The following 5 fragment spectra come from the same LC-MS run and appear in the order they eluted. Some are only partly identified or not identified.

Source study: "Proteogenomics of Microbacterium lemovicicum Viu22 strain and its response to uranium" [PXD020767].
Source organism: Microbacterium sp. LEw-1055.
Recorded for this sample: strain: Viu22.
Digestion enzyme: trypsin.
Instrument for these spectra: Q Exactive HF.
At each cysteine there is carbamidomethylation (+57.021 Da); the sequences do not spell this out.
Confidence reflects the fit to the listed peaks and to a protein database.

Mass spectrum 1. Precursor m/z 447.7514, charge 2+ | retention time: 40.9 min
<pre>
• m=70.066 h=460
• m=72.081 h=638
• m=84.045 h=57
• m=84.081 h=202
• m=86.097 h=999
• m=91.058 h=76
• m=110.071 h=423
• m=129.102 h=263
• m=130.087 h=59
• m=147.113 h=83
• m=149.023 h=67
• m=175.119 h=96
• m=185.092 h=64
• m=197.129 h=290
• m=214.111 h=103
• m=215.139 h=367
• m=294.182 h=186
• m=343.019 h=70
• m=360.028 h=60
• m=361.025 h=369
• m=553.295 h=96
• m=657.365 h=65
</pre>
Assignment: not identified

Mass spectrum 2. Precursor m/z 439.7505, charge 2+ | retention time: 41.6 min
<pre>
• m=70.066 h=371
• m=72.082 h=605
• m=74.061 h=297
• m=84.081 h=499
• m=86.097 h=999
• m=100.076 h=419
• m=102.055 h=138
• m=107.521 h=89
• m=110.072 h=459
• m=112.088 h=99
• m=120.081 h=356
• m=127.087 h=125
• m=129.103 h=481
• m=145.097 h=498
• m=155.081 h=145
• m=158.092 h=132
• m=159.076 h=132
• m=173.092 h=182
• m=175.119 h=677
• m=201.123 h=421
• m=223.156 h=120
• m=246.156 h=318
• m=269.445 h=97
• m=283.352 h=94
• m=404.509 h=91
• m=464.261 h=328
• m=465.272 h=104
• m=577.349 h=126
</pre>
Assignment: not identified

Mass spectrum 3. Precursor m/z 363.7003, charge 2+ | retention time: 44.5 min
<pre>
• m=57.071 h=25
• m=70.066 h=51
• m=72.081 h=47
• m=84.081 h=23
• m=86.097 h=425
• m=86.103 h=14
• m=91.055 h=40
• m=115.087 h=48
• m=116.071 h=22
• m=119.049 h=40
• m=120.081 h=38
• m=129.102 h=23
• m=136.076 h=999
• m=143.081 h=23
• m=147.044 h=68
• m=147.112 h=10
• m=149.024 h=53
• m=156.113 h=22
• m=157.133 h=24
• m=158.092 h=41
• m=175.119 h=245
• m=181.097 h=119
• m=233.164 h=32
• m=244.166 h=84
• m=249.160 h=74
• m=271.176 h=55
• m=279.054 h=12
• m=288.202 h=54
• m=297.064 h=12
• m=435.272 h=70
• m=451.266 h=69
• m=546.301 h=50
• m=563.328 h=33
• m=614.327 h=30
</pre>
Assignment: no peptide assigned

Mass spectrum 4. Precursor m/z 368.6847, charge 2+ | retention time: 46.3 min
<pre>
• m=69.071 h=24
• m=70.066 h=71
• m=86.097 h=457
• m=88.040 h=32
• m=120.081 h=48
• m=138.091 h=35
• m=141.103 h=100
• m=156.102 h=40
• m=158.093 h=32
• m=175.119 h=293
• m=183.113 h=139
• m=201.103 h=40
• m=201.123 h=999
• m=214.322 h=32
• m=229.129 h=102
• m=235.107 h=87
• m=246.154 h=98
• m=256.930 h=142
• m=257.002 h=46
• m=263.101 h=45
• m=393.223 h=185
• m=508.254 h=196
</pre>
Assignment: none found

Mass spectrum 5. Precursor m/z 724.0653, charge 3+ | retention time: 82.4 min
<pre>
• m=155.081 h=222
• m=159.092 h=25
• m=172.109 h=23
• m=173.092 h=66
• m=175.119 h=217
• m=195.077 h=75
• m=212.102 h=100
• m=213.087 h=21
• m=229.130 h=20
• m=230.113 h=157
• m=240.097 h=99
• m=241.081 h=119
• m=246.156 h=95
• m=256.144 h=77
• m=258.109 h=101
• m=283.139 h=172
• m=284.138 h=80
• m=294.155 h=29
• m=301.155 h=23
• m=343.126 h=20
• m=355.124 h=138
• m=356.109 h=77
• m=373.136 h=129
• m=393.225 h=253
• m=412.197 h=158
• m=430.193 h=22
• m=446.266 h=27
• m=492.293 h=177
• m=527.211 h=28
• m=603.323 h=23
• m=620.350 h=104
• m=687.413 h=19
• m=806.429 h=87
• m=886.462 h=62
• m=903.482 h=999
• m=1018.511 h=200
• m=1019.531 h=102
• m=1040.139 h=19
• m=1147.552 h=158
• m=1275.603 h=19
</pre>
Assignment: GVHVLPVYGGQGYGVQLSALR
Confidence in the match: likely, 80%
Peaks accounted for: y1 at 175.12, b3 at 294.16, b4 at 393.23, y6 at 687.41
Probably co-isolated: ATQEDPWQVFAR, 2+, precursor 724.35. Ions: b2 at 173.09, y2 at 246.16, b4 at 430.19, y4 at 492.29, y5 at 620.35, y6 at 806.43, y7 at 903.48, y8 at 1018.51, y9 at 1147.55, y10 at 1275.60